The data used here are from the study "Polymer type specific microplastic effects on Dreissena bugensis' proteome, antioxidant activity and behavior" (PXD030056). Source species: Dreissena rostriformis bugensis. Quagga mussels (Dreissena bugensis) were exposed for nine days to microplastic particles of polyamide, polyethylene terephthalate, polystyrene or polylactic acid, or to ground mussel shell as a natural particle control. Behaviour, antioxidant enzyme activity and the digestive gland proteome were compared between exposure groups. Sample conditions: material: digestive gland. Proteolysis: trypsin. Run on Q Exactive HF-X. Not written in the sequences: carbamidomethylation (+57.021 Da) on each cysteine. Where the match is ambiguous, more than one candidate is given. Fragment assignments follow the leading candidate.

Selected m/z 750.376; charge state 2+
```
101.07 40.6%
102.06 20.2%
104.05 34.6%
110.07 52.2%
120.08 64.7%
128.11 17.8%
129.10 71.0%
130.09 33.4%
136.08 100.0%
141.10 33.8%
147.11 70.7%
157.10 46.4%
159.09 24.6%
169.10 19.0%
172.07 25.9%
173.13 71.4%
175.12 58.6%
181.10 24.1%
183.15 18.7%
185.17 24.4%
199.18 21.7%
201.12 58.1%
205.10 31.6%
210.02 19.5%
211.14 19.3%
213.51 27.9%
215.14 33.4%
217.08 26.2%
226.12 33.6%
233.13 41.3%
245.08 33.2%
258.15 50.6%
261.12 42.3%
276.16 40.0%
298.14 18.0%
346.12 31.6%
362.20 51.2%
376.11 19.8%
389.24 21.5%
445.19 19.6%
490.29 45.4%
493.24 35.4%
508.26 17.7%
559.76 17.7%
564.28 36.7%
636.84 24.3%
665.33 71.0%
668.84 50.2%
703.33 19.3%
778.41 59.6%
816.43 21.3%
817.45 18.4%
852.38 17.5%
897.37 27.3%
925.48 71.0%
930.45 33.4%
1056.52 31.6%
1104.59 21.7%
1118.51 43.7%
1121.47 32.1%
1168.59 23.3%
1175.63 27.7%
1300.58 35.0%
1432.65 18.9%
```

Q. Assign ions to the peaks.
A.
147.11 y1 +K
276.16 y2 +E
389.24 y3 +I
490.29 y4 +T
1168.59 y10
668.84 y12^2 +PA
261.12 b2 +YP
897.37 b8
129.10 y1-H2O
130.09 y1-NH3
258.15 y2-H2O
1104.59 y10-CH4SO
1175.63 y11-CH4SO
636.84 y12-CH4SO^2
233.13 a2
226.12 PAG internal
102.06 immonium E
104.05 immonium M
120.08 immonium F
136.08 immonium Y

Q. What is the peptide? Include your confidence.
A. YPAGFM[Oxidation]DVITIEK
Reliability: 99%

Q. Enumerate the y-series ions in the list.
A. y1, y2, y3, y4, y10 and y12.

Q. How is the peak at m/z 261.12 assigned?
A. It is b2 at m/z 261.12: the first 2 residues (YP), charge 1+.